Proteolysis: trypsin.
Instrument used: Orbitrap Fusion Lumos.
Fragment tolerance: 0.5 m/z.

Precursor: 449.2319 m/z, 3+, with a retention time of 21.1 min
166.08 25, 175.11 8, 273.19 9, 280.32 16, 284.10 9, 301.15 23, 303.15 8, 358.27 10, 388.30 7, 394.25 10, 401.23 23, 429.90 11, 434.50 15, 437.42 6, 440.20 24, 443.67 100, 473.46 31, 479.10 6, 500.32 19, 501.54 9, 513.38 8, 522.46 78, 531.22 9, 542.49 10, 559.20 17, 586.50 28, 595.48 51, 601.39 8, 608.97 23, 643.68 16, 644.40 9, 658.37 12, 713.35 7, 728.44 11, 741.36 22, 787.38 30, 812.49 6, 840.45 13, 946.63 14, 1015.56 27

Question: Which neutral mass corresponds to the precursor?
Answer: The neutral mass is 1344.674 Da, from (m/z − 1.00728) × 3.

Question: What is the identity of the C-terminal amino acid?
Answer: Arginine, R.

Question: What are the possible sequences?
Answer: REDVTGEVERR, 99%

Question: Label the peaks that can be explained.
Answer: 166.08: y2++ | 175.11: y1 | 280.32: y4++ | 301.15: b5++ | 394.25: b7++ | 401.23: b3 | 473.46: y8++ | 500.32: b4 | 531.22: y9++ | 586.50: b10++ or y10-H2O++ | 595.48: y10++ | 601.39: b5 | 658.37: b6 | 728.44: y6-NH3 | 787.38: b7 | 1015.56: b9

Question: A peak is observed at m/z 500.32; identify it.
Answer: mz=500.32; ion=b4; description=the first 4 residues (REDV), charge 1+

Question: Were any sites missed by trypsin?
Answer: 2, namely after R1 and R10.

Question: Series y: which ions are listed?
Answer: y1, y2, y4, y8, y9 and y10.